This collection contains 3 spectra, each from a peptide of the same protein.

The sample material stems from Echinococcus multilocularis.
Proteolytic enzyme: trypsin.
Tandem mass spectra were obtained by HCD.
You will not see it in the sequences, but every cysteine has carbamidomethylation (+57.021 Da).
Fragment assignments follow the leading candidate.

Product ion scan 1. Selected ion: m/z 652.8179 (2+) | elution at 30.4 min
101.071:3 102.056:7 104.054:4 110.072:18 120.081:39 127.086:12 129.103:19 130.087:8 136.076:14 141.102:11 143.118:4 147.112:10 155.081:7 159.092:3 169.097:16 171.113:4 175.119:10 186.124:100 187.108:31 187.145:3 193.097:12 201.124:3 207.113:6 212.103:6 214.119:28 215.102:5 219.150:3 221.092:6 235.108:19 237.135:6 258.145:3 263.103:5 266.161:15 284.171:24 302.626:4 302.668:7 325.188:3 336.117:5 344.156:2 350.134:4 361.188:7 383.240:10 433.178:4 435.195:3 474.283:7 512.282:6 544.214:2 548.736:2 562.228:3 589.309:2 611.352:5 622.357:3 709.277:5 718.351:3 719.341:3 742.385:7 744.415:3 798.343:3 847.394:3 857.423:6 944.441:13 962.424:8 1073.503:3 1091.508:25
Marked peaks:
186.124: a(2)
120.081: immonium F
214.119: b(2)
1091.508: y(9)
284.171: y(2)
235.108: internal FS
129.103: y(1)-H2O
110.072: immonium H
266.161: y(2)-H2O
944.441: y(8)
383.240: y(3)
147.112: y(1)
130.087: y(1)-NH3
361.188: b(3)
742.385: y(6)
102.056: immonium E
512.282: y(4)
237.135: internal VH
857.423: y(7)
207.113: internal FS-CO
611.352: y(5)
104.054: immonium M
350.134: internal FSD
433.178: internal SDMV
1073.503: y(9)-H2O
344.156: b(3)-NH3
Candidate sequences:
  NVFSDMVEVHK [99%]

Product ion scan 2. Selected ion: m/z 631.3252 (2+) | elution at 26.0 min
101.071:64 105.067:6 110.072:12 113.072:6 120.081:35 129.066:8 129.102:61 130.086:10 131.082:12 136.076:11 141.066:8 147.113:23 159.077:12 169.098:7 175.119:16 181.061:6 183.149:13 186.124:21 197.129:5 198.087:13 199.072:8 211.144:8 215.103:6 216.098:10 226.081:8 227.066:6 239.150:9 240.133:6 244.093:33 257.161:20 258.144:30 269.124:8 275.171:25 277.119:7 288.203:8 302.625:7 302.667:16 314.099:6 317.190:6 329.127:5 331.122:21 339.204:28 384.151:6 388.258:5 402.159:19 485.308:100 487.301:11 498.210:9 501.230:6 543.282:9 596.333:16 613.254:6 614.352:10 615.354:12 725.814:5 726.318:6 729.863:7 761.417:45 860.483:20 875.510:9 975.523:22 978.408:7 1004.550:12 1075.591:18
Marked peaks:
485.308: y(4)
101.071: immonium Q
129.102: y(1)-H2O
761.417: y(6)
120.081: immonium F
244.093: internal QD
258.144: y(2)-NH3
339.204: internal PIQ
275.171: y(2)
147.113: y(1)
975.523: y(8)
331.122: internal SQD
860.483: y(7)
402.159: b(4)
183.149: internal PI-CO
198.087: internal SQ-H2O
131.082: a(2)
159.077: b(2)
216.098: internal SQ
130.086: y(1)-NH3
614.352: y(5)
543.282: y(9)-H2O^2
269.124: b(3)-H2O
141.066: b(2)-H2O
211.144: internal PI
277.119: internal FE
384.151: b(4)-H2O
215.103: internal DV
501.230: b(5)
388.258: y(3)
Candidate sequences:
  ASQDVFEPIQK [99%]
Another precursor seems to contribute: GKAELFQGIAAR (2+), giving y(1) 175.119, b(2) 186.124, b(3) 257.161, y(5) 487.301, y(6) 615.354, y(8) 875.510, y(9) 1004.550, y(10) 1075.591

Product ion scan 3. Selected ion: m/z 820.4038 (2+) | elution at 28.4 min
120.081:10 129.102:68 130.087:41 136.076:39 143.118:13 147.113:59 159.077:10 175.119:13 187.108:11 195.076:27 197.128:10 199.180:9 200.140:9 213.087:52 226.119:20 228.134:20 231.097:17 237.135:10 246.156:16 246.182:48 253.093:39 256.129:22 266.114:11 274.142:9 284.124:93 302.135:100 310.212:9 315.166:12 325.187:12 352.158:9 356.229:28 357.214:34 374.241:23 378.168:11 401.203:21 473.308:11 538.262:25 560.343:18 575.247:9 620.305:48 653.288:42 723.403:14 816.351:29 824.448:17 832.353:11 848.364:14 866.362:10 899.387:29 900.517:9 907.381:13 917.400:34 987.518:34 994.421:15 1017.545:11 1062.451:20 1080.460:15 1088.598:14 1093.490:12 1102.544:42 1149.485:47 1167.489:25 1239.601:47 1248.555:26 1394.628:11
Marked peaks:
302.135: b(3)
284.124: b(3)-H2O
129.102: y(1)-H2O
147.113: y(1)
213.087: b(2)-H2O
620.305: y(10)^2
246.182: y(2)
1239.601: y(10)
1149.485: b(10)-H2O
653.288: b(6)
1102.544: y(9)
130.087: y(1)-NH3
253.093: internal HD
136.076: immonium Y
987.518: y(8)
357.214: y(3)-NH3
917.400: b(8)
816.351: b(7)
899.387: b(8)-H2O
356.229: y(3)-H2O
1248.555: b(11)-H2O
538.262: b(5)
1167.489: b(10)
374.241: y(3)
401.203: b(4)
1062.451: b(9)-H2O
228.134: internal VQ
560.343: y(5)
231.097: b(2)
824.448: y(7)
1080.460: b(9)
723.403: y(6)
315.166: internal SVQ
473.308: y(4)
1394.628: b(12)
187.108: internal SV
159.077: internal SA
237.135: internal VH
200.140: internal VQ-CO
274.142: a(3)
575.247: b(10)-H2O^2
Candidate sequences:
  (ac)-TSAVHDYTYSVQVK [99%]

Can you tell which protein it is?
mRNA binding protein (EmuJ_000091800, A0A087VY13).

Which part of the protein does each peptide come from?
TSAVHDYTYSVQVK (2-15), ASQDVFEPIQK (56-66), NVFSDMVEVHK (224-234).

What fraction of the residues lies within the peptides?
36 of 461 residues, which is 8%.